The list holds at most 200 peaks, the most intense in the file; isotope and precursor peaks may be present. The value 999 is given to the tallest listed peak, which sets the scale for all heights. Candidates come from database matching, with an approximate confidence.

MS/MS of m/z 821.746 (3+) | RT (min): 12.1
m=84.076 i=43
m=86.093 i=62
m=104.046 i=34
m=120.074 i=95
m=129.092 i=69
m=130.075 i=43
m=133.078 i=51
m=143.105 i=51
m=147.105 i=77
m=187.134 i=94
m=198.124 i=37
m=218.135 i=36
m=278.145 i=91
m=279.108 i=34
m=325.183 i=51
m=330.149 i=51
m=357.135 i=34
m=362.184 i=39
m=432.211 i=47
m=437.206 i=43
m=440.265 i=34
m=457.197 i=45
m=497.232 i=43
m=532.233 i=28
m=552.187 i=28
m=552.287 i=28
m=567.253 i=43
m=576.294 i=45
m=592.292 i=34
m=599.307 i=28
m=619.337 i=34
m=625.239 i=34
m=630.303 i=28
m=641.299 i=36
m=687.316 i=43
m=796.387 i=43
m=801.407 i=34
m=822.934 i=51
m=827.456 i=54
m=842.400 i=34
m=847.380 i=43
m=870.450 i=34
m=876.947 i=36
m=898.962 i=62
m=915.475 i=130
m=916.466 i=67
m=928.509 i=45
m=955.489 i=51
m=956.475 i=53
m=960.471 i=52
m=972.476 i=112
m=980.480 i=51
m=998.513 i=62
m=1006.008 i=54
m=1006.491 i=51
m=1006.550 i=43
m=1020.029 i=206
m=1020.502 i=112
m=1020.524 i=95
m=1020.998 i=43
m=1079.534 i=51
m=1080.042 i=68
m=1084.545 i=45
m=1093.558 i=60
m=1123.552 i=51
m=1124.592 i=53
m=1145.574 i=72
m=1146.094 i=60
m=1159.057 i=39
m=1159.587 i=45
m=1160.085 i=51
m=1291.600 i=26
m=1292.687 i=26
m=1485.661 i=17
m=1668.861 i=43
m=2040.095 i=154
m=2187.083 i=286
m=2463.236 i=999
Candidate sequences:
  TIDLLRDELNQAREEIEFMK, 55%
  TIDILRDELNQAREEIEFMK, 35%
I/L variants: identical fragment masses.
Neutral mass: 2462.216 Da
Labelled peaks, taking the likeliest candidate: [(796.387, "y6"), (827.456, "b7"), (898.962, "b15^2"), (955.489, "b16^2"), (1020.029, "b17^2"), (1093.558, "b18^2"), (1159.057, "b19^2"), (1084.545, "b18-H2O^2"), (2463.236, "precursor"), (1020.524, "b17^2 iso1")]

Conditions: Digestion: trypsin.